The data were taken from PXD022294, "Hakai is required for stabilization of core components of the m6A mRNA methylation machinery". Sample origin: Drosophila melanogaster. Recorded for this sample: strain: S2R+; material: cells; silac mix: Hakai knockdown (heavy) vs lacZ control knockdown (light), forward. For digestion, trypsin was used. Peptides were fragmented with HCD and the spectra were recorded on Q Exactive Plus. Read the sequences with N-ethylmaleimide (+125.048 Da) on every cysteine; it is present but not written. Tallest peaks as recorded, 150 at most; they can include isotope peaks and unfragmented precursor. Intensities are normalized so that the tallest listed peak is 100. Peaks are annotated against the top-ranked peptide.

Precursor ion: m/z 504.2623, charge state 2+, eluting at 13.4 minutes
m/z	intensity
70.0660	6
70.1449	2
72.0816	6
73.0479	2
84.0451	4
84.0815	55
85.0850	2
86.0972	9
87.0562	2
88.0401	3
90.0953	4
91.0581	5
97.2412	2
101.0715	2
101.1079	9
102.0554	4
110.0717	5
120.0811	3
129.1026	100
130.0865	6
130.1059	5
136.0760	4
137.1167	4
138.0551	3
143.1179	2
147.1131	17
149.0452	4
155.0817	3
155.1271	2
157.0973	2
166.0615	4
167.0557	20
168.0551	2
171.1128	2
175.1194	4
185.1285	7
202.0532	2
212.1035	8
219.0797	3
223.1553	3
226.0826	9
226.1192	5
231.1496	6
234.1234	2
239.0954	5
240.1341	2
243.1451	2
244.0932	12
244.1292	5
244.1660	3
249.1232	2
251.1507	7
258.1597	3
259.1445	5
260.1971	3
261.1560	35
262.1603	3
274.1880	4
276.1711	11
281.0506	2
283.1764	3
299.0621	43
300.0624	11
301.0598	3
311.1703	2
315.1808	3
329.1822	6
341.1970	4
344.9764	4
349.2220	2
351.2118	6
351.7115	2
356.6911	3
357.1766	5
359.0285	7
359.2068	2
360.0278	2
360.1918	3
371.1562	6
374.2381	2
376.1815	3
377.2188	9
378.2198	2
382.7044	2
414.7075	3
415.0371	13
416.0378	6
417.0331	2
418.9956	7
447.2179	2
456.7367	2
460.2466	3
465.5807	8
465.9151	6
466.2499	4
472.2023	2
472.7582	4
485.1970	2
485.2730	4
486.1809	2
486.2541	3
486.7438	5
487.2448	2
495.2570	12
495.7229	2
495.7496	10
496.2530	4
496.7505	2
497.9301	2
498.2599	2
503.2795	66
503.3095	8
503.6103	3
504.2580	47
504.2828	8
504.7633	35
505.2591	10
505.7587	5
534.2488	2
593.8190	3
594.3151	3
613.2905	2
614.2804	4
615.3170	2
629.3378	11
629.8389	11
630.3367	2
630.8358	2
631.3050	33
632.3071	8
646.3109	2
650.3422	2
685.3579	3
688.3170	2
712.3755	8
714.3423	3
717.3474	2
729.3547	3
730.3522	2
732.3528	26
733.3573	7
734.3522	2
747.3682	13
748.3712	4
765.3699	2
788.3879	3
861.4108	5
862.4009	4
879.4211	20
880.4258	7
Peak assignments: 147.1131: y1 | 261.1560: y2 | 376.1815: y3 | 447.2179: y4 | 534.2488: y5 | 631.3050: y6 | 732.3528: y7 | 879.4211: y8 | 276.1711: b2 | 377.2188: b3 | 747.3682: b7 | 861.4108: b8 | 129.1026: y1-H2O | 130.0865: y1-NH3 | 243.1451: y2-H2O | 244.1292: y2-NH3 | 613.2905: y6-H2O | 614.2804: y6-NH3 | 714.3423: y7-H2O | 862.4009: y8-NH3 | 258.1597: b2-H2O | 259.1445: b2-NH3 | 359.2068: b3-H2O | 360.1918: b3-NH3 | 615.3170: b6-NH3 | 729.3547: b7-H2O | 101.1079: a1 | 349.2220: a3 | 495.2570: parent-H2O++ | 495.7496: parent-NH3++ | 504.2580: parent++ | 357.1766: internal TPSA | 371.1562: internal PSAD | 485.1970: internal PSADN | 70.0660: P immonium | 84.0815: K-NH3 immonium | 87.0562: N immonium | 88.0401: D immonium | 120.0811: F immonium | 85.0850: K-NH3 immonium isotope | 130.1059: y1-H2O isotope | 262.1603: y2 isotope | 378.2198: b3 isotope | 496.2530: parent-NH3++ isotope | 496.7505: parent-NH3++ 2nd isotope | 504.7633: parent++ isotope | 632.3071: y6 isotope | 730.3522: b7-H2O isotope | 733.3573: y7 isotope | 748.3712: b7 isotope | 880.4258: y8 isotope
Hits:
1. KFTPSADNK, probability 99%
Mods: none; Molecular formula: C44H70N12O15; Intensity explained: 52%; Bonds covered: 8 of 8; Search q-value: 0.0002; Precursor neutral mass: 1006.510 Da; Order not shown by the fragments: none